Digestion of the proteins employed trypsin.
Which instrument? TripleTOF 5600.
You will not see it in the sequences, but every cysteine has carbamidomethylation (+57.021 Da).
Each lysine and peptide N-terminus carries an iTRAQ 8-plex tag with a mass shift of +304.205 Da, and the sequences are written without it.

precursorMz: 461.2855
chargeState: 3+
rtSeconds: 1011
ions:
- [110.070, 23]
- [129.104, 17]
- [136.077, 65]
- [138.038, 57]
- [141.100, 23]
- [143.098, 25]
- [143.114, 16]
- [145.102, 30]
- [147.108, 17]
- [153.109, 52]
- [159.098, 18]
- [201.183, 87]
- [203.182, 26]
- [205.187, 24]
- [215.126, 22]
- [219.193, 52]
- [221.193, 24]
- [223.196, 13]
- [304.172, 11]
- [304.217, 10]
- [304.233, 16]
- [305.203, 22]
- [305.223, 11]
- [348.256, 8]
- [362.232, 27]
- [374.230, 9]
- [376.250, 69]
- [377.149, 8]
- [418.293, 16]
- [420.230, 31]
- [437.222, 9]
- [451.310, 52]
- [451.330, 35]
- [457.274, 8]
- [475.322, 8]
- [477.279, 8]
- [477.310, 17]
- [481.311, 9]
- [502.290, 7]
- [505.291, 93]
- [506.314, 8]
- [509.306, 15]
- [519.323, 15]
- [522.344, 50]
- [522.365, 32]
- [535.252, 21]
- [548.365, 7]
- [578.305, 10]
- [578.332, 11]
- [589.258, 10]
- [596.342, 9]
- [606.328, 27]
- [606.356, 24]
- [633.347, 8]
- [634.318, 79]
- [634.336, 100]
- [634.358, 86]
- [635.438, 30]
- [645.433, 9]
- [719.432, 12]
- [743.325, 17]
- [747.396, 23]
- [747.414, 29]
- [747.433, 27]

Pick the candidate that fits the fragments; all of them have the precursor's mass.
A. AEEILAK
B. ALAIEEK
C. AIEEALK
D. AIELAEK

Answer: A
Tally of matched b and y ions: 7 for A, 2 for B, 4 for C and 2 for D.

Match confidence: 95%
Interpreted peaks: 634.34 is b3, 505.29 is b2, 376.25 is b1, 451.31 is y1, 522.37 is y2, 635.44 is y3, 747.41 is b4, 348.26 is a1